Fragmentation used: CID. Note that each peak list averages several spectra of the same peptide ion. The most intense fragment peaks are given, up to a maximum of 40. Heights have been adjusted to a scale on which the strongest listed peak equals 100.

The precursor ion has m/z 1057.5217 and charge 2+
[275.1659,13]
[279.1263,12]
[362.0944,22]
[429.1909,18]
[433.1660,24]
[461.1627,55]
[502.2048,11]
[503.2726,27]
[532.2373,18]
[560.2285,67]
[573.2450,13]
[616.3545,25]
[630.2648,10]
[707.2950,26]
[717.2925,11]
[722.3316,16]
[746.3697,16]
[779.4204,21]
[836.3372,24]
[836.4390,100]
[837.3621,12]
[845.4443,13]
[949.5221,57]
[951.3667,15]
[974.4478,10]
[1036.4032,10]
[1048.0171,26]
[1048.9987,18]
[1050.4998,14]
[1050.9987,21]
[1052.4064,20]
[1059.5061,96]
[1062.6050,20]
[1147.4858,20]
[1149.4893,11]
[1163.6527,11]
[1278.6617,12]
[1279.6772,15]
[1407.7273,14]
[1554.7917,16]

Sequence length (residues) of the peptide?
It contains 18 residues.

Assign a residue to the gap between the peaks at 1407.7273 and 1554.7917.
Gap: 147.0644 | Match: phenylalanine (F) | Residue mass: 147.0684

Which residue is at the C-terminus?
Lysine (K).

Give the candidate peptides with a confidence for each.
1. MDDVVFEDTIIGYIDLQK (confidence 0.99)

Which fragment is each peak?
275.17 is y2; 362.09 is b3; 429.19 is int DDVV; 433.17 is a4; 461.16 is b4; 503.27 is y4; 532.24 is a5; 560.23 is b5; 616.35 is y5; 707.30 is b6; 779.42 is y6; 836.34 is b7; 836.44 is y7; 949.52 is y8; 951.37 is b8; 1049.00 is parent-NH3²⁺; 1052.41 is b9; 1062.61 is y9; 1147.49 is b10-H2O; 1163.65 is y10; 1278.66 is y11; 1279.68 is y11 isotope; 1407.73 is y12; 1554.79 is y13

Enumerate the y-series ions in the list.
y2, y4, y5, y6, y7, y8, y9, y10, y11, y12 and y13.